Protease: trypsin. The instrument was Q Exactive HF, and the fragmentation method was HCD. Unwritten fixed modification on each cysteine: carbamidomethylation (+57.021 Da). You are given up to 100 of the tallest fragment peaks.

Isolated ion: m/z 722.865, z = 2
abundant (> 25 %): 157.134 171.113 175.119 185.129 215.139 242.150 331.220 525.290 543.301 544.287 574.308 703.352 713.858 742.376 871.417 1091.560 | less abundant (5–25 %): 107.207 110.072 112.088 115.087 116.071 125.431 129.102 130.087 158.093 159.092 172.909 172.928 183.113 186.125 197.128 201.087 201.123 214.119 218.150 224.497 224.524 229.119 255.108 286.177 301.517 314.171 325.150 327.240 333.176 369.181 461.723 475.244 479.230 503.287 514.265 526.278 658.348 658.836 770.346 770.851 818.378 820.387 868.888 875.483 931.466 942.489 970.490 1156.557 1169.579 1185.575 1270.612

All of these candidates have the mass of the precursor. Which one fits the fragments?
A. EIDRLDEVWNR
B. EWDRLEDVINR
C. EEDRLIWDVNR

Final answer: A, EIDRLDEVWNR. b and y ions matched in the spectrum: 15 for A, 4 for B and 4 for C.

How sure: very strong, 99%
Ion assignments:
175.119	y1
713.858	precursor-H2O^2
544.287	y8^2
703.352	y5
215.139	a2
742.376	b6
574.308	y4
871.417	b7
159.092	immonium W
818.378	y6
314.171	b5^2
1270.612	b10
970.490	b8
201.123	ID-CO internal
475.244	y3
658.348	y10^2
942.489	a8
1156.557	b9
158.093	y1-NH3
931.466	y7
1185.575	y9-NH3
514.265	b4
112.088	immonium R-NH3
229.119	ID internal
Likely interfering peptide: IGAISESATLAVDAK [z=2] - b2 171.113, y2 218.150, b3 242.150, y3 333.176, y5 503.287, y9 875.483, y11 1091.560